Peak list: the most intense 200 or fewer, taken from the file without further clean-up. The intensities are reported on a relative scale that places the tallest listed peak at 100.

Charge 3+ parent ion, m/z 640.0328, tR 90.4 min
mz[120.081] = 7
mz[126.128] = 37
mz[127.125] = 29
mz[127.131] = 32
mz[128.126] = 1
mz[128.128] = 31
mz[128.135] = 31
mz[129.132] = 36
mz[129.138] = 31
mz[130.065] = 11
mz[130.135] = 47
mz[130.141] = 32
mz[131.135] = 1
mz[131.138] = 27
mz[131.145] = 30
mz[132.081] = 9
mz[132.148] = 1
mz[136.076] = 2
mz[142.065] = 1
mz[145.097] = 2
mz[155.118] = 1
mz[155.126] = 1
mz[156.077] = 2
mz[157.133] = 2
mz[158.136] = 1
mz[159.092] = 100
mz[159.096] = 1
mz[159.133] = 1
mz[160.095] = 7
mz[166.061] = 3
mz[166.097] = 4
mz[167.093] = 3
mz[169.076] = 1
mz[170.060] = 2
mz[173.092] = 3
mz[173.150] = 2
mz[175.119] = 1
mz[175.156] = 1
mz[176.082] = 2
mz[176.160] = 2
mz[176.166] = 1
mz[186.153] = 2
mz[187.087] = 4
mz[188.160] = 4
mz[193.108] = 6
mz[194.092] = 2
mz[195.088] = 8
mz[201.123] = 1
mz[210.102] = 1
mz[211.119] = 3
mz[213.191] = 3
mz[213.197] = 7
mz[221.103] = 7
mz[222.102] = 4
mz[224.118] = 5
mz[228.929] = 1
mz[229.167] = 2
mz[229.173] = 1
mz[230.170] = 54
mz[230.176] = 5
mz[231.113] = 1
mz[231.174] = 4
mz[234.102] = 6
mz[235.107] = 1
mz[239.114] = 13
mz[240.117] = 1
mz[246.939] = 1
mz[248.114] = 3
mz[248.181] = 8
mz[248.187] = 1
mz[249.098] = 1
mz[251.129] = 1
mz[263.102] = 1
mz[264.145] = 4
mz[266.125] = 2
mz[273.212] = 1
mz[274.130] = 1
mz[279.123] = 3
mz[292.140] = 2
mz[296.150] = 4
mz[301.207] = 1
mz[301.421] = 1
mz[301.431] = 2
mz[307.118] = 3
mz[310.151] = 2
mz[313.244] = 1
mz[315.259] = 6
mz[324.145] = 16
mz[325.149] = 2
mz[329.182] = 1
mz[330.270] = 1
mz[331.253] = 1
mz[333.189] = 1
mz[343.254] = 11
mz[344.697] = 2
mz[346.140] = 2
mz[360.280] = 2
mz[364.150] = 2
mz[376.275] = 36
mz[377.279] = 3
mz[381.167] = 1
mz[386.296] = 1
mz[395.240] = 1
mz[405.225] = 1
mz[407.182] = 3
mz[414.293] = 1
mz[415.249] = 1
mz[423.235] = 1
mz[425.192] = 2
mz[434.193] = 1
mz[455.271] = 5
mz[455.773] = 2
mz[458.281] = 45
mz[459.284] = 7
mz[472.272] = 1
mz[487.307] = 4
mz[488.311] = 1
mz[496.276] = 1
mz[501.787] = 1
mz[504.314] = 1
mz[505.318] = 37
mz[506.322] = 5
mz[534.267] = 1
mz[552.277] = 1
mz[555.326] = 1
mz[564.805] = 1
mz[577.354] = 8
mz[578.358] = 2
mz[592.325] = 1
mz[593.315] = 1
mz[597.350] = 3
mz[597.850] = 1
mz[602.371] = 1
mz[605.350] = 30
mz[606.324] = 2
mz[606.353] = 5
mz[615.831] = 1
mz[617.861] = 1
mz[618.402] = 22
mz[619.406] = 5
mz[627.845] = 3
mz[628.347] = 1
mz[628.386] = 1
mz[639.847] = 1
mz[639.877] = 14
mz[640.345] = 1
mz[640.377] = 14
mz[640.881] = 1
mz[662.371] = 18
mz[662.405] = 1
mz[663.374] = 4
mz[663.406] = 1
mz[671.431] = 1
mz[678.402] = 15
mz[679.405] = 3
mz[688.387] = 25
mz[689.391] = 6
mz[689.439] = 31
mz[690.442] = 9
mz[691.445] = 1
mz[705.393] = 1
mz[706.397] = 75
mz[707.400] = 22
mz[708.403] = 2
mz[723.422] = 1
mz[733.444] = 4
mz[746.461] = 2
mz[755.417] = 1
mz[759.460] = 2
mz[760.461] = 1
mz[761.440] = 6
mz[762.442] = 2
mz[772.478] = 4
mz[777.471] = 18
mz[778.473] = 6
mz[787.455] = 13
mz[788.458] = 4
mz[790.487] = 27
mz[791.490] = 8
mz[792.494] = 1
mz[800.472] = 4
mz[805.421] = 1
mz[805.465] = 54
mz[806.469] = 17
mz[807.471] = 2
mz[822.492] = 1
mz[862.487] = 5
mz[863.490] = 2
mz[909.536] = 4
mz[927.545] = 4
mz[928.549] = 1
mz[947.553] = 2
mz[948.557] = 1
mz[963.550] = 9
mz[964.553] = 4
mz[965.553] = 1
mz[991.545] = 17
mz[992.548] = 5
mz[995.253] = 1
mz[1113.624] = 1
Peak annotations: 120.081 = imm(F), 126.128 = reporter, 127.125 = reporter, 127.131 = reporter, 128.126 = reporter, 128.128 = reporter, 128.135 = reporter, 129.132 = reporter, 129.138 = reporter, 130.135 = reporter, 130.141 = reporter, 131.135 = reporter, 131.138 = reporter, 131.145 = reporter, 132.148 = reporter M+1, 145.097 = int TA-CO, 159.092 = imm(W), 160.095 = imm(W) M+1, 173.092 = int TA, 201.123 = int TV, 211.119 = int HT-CO, 221.103 = int HT-H2O, 230.170 = intact tag, 231.174 = intact tag M+1, 235.107 = int DF-CO, 239.114 = int HT, 240.117 = int HT M+1, 263.102 = int DF, 292.140 = int HTA-H2O, 296.150 = int WH-CO, 310.151 = int HTA, 315.259 = a1, 324.145 = int WH, 325.149 = int WH M+1, 343.254 = b1, 346.140 = int DFT-H2O, 364.150 = int DFT, 376.275 = y1, 377.279 = y1 M+1, 407.182 = int WHT-H2O, 423.235 = int HTAI, 425.192 = int WHT, 455.271 = y6-H2O++, 455.773 = y6-H2O++ M+1, 458.281 = b2, 459.284 = b2 M+1, 487.307 = y2-H2O, 488.311 = y2-H2O M+1, 505.318 = y2, 506.322 = y2 M+1, 534.267 = int FTVW, 564.805 = b7++, 577.354 = a3, 578.358 = a3 M+1, 605.350 = b3, 606.324 = b8-H2O++, 606.353 = b3 M+1, 618.402 = y3, 619.406 = y3 M+1, 671.431 = y4-H2O, 678.402 = a4, 679.405 = a4 M+1, 688.387 = b4-H2O, 689.391 = b4-H2O M+1, 689.439 = y4, 690.442 = y4 M+1, 691.445 = y4 M+2, 706.397 = b4, 707.400 = b4 M+1, 708.403 = b4 M+2, 772.478 = y5-H2O, 777.471 = a5, 778.473 = a5 M+1, 787.455 = b5-H2O, 788.458 = b5-H2O M+1, 790.487 = y5, 791.490 = y5 M+1, 792.494 = y5 M+2, 805.465 = b5, 806.469 = b5 M+1, 807.471 = b5 M+2, 909.536 = y6-H2O, 927.545 = y6, 928.549 = y6 M+1, 963.550 = a6, 964.553 = a6 M+1, 965.553 = a6 M+2, 991.545 = b6, 992.548 = b6 M+1, 1113.624 = y7
What it could be:
1) (+229.16)-LDFTVWHTAIEK(+229.16) | 99%
Chemical formula: C85[13C]8H142N18[15N]2O23
Theoretical neutral mass: 1917.0766 Da
Mass error: -0.0 ppm
Share of listed intensity explained: 82%
Backbone bonds with an ion: 11 of 11
Source protein: Arf-GAP with Rho-GAP domain, ANK repeat and PH domain-containing protein 2 (Arap2, Q8BZ05)
Residues: 1096-1107
Protein's organism: Mus musculus

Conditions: The biological material was derived from Mus musculus. Experimental condition: run type: fraction series; material: hippocampus; time: 12 months of age; extract: RIPA-insoluble fraction (8 M urea, 2% SDS); tmt mix: wild type and N40K transgenic; fraction: 30. Cleavage enzyme: trypsin. Recorded with HCD fragmentation (instrument: Q Exactive HF).